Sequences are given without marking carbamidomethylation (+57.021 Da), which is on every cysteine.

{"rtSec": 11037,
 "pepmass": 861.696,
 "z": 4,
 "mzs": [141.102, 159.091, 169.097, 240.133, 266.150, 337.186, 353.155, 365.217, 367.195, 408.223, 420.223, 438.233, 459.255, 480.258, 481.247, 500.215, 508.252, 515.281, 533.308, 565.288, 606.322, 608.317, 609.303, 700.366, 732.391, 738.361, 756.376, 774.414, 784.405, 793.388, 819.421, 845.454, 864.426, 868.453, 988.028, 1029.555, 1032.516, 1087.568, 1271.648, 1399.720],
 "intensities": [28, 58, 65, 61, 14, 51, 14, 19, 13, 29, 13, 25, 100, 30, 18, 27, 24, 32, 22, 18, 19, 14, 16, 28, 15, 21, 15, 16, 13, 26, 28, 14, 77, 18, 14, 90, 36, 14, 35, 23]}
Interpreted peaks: 141.102: int(AP-CO), 159.091: imm. W, 169.097: int(AP), 240.133: int(AAP), 266.150: int(APP), 337.186: int(AAPP), 365.217: int(APPV), 367.195: int(APTP), 408.223: int(PAPAA), 438.233: int(PAAPT), 459.255: y4, 500.215: b5, 515.281: y10²⁺, 533.308: int(PPVAPA), 608.317: y11²⁺, 700.366: y13²⁺, 732.391: y7, 784.405: y15²⁺, 793.388: b8, 819.421: y8, 864.426: b9, 868.453: y17²⁺, 988.028: y20²⁺, 1029.555: y10, 1032.516: b11, 1271.648: b14, 1399.720: y13
Shortlist:
1) MPEAAPPVAPAPAAPTPAAPAPAPSWPLSSSVPSQK 90%
Mods: none | Molecular formula: C157H243N39O46S | Calculated monoisotopic mass: 3442.7595 Da | Bond coverage: 14 of 35 | Protein: Cellular tumor antigen p53 (TP53, P04637) | Position in protein: 66-101 | Organism: Homo sapiens | Measured neutral mass: 3442.755 Da | Residues whose order the peaks leave open: M1-A5, P6-V8, P10-A11, P12-A14, P15-T16, P17-A19, P20-A21, P22-A23, P24-S25, P27-L28, S30-V32, P33-K36

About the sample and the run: Species: Homo sapiens. Experimental condition: material: colorectal tissue, microdissected cells (FFPE); clinical group: cancer. Peptides were generated by digestion with trypsin. Spectra were acquired by HCD fragmentation.